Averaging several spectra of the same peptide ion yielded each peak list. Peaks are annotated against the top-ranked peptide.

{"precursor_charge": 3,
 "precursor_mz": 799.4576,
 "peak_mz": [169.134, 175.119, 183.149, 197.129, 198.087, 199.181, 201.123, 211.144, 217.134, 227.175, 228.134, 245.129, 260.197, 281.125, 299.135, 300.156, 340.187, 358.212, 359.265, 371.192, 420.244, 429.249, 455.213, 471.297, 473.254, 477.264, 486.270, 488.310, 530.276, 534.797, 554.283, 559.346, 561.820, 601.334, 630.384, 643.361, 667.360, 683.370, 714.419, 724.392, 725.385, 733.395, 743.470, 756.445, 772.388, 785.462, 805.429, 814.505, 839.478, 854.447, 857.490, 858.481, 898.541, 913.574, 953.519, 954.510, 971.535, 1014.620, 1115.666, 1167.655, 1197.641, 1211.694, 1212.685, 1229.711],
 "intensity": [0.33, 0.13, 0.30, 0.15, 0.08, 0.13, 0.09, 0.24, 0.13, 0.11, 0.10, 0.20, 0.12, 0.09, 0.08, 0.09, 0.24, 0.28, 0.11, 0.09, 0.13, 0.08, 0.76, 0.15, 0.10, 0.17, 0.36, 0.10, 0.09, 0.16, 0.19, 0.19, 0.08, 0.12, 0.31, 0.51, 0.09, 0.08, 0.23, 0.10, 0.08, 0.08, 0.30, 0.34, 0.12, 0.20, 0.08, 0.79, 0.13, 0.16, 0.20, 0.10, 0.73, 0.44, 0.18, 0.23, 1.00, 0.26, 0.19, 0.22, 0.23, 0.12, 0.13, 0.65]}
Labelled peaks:
169.134: int(PV-CO)
197.129: int(PV)
199.181: int(II-CO)
201.123: int(TV)
227.175: int(II)
260.197: y2+
300.156: int(AEV)
359.265: y3+
371.192: int(AAEV)
420.244: b8-H2O++
429.249: b8++
473.254: b4+
477.264: b9-H2O++
486.270: b9++
488.310: y4+
530.276: b5+
534.797: b10++
559.346: y5+
630.384: y6+
643.361: b6+
683.370: b13-NH3++
733.395: b14-H2O++
743.470: y7+
756.445: b7+
814.505: y8+
839.478: b8-H2O+
857.490: b8+
858.481: b8+ isotope
913.574: y9+
953.519: b9-H2O+
954.510: b9-NH3+
971.535: b9+
1014.620: y10+
1115.666: y11+
1167.655: b11+
1211.694: y12-H2O+
1212.685: y12-NH3+
1229.711: y12+
ID: KAC[Carbamidomethyl]IGIITNPVNTTVAIAAEVLK, probability 99%
Modified residues: carbamidomethylation on C3 | Chemical formula: C106H186N28O32S | Cleavages seen: 18 of 22 | Source protein: Malate dehydrogenase (mdh, P61889) | Stretches of unproven order: K1-I4, L22-K23

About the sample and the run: Derived from Escherichia coli. Fragmentation | HCD.